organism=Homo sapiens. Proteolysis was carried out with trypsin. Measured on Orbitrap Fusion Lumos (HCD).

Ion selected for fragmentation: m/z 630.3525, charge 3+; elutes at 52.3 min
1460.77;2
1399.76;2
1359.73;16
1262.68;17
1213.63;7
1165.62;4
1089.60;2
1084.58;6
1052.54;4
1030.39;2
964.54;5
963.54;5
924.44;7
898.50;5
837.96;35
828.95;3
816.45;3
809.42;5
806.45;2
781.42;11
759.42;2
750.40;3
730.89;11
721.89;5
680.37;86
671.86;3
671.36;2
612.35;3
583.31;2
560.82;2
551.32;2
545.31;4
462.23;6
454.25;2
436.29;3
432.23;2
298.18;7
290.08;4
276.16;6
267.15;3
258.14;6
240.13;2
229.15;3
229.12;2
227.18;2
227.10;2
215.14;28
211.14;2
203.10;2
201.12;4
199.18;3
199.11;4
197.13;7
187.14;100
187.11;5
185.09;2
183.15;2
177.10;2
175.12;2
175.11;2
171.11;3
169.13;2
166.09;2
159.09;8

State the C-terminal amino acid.
K, lysine.

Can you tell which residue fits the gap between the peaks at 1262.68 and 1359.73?
The observed gap, 97.05, agrees with the residue mass of proline (P), 97.05.

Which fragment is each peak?
276.16 (y2 +EK); 462.23 (y3 +W); 809.42 (y6 +FSL); 924.44 (y7 +D); 1052.54 (y8 +K); 1165.62 (y9 +L); 583.31 (y9 2+); 1262.68 (y10 +P); 1359.73 (y11 +P); 680.37 (y11 2+); 1460.77 (y12 +T); 730.89 (y12 2+); 781.42 (y13 2+ +T); 837.96 (y14 2+ +I); 215.14 (b2 +TI); 258.14 (y2-H2O); 671.36 (y11-H2O 2+); 721.89 (y12-H2O 2+); 828.95 (y14-H2O 2+); 197.13 (b2-H2O); 187.14 (a2); 171.11 (int(TP-CO)); 175.11 (int(TT-CO)); 183.15 (int(PL-CO)); 185.09 (int(TT-H2O)); 199.11 (int(TP)); 199.18 (int(II-CO)); 201.12 (int(SL)); 203.10 (int(TT)); 211.14 (int(PL)); 227.18 (int(II)); 436.29 (int(PPLK)); 551.32 (int(PPLKD)); 159.09 (W immonium); 671.86 (y11-H2O 2+ 13C)

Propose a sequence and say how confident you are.
#1 TIITTPPLKDFSLWEK: 99%

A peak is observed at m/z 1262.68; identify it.
m/z 1262.68 is labelled y10, which refers to the last 10 residues (PLKDFSLWEK), charge 1+.

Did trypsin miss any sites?
The chain stayed uncut after K9, which makes 1.

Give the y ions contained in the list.
y2, y3, y6, y7, y8, y9, y10, y11, y12, y13 and y14.

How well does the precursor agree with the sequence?
Theoretical m/z 630.3521; mass error +0.6 ppm.